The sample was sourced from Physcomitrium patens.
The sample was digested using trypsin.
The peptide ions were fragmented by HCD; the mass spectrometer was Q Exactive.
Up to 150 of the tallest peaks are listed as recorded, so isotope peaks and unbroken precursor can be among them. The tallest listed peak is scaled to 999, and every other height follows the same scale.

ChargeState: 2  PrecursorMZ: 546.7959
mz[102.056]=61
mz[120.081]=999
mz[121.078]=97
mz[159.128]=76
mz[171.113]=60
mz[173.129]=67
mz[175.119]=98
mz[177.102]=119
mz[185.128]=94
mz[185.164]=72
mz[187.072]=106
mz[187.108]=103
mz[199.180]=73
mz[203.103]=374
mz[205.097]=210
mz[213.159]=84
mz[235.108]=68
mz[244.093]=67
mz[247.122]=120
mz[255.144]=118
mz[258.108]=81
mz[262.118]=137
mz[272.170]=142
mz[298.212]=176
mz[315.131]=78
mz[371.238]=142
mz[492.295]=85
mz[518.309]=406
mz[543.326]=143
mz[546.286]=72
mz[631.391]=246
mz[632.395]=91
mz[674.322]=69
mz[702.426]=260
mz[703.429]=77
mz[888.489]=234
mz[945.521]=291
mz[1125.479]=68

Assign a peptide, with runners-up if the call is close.
FGGEAIFVPR (confidence 99%)

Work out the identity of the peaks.
175.119 y1+ | 272.170 y2+ | 371.238 y3+ | 518.309 y4+ | 631.391 y5+ | 702.426 y6+ | 888.489 y8+ | 945.521 y9+ | 205.097 b2+ | 262.118 b3+ | 255.144 y2-NH3+ | 177.102 a2+ | 185.128 int AI | 187.072 int GE | 244.093 int GGE | 258.108 int GEA | 315.131 int GGEA | 102.056 imm(E) | 120.081 imm(F) | 632.395 y5+ isotope | 703.429 y6+ isotope

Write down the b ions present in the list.
b2 and b3.